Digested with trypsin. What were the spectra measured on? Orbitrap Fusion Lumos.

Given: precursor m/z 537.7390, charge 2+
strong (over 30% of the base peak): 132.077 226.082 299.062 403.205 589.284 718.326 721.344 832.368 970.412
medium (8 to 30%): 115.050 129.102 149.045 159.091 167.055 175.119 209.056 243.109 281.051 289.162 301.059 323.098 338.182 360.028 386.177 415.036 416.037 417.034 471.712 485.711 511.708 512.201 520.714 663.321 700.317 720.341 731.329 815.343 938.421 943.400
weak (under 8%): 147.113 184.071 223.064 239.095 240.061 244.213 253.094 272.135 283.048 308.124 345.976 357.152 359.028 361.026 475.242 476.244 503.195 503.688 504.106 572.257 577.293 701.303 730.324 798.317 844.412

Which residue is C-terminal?
Arginine, i.e. R.

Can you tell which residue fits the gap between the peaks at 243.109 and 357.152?
Gap 114.043: asparagine (N), residue mass 114.043.

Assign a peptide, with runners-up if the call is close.
NQNEWNNR (0.99)

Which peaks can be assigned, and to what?
- 175.119: y1
- 289.162: y2
- 403.205: y3
- 589.284: y4
- 718.326: y5
- 832.368: y6
- 243.109: b2
- 357.152: b3
- 272.135: y2-NH3
- 386.177: y3-NH3
- 572.257: y4-NH3
- 700.317: y5-H2O
- 701.303: y5-NH3
- 815.343: y6-NH3
- 943.400: y7-NH3
- 471.712: y7-H2O++
- 226.082: b2-NH3
- 159.091: W immonium

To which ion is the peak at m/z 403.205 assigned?
What appears at m/z 403.205 is y3, namely the last 3 residues (NNR), charge 1+.

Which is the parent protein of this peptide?
Wntless-like transmembrane domain-containing protein (EHI_139040, C4M4J4), residues 431 to 438.

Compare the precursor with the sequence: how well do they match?
Referenced to the computed m/z of 537.7392, the error is -0.4 ppm.

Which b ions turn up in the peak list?
b2 and b3.